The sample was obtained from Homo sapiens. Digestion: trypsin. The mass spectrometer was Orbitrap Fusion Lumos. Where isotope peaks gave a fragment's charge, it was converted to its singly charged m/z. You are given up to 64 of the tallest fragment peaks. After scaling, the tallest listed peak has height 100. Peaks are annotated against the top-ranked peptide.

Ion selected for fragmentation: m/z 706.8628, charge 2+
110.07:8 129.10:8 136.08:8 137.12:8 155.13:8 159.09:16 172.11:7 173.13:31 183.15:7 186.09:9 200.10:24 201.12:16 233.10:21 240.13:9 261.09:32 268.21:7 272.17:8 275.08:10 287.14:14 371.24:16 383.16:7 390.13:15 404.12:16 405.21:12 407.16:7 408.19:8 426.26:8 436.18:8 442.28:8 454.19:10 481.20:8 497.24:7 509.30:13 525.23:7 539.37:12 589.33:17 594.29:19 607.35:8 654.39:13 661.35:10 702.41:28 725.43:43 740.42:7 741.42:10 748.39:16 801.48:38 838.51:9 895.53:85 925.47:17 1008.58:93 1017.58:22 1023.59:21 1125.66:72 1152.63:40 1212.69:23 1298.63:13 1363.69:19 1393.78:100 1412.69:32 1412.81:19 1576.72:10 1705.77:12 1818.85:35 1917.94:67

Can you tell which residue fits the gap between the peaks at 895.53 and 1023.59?
The interval measures 128.06 and matches glutamine (Q), residue mass 128.06.

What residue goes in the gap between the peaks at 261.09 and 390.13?
The step is 129.04; glutamate (E) has residue mass 129.04 and matches it.

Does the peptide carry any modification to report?
Yes, the following: a heavy SILAC label on K13.

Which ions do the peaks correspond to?
155.13 y1
268.21 y2
539.37 y5
654.39 y6
725.43 y7
838.51 y8
895.53 y9
1023.59 y10
1152.63 y11
261.09 b2
390.13 b3
137.12 y1-H2O
233.10 a2

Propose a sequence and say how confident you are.
MEEQGLADASLLK[+8.0142]
Confidence: 99%

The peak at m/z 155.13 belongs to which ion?
That peak, m/z 155.13, is y1: the last residue (K), charge 1+.